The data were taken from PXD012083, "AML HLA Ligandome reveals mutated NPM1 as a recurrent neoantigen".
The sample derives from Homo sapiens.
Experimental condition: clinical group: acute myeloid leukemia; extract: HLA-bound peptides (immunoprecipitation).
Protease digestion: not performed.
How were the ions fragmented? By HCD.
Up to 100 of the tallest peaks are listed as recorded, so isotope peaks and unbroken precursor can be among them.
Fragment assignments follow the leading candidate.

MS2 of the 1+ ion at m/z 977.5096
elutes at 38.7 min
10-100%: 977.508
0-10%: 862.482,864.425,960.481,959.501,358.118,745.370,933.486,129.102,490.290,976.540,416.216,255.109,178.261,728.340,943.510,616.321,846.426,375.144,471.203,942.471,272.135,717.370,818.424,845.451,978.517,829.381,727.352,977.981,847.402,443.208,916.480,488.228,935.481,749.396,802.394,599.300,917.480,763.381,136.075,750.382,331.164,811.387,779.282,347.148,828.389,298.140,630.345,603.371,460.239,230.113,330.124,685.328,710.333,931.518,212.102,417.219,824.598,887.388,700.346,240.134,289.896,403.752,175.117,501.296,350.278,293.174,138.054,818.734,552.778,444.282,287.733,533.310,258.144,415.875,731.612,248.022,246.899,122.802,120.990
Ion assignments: 240.13 internal KE-H2O, 258.14 internal KE, 272.14 b2, 347.15 a3, 375.14 b3, 471.20 b4-NH3, 488.23 b4, 490.29 y4, 501.30 internal RCIK, 599.30 b5-NH3, 603.37 y5, 616.32 b5, 717.37 a6, 727.35 b6-H2O, 728.34 b6-NH3, 745.37 b6, 818.42 a7, 829.38 b7-NH3, 845.45 y7-NH3, 846.43 b7, 862.48 y7, 959.50 precursor-H2O, 960.48 precursor-NH3, 977.51 precursor, 978.52 precursor 13C
Call: DRCIKETL, near certain
Formula: C40H72N12O14S | Calculated monoisotopic mass: 976.5012 Da | Error: +1.2 ppm | Species: Homo sapiens | Residues whose order the peaks leave open: none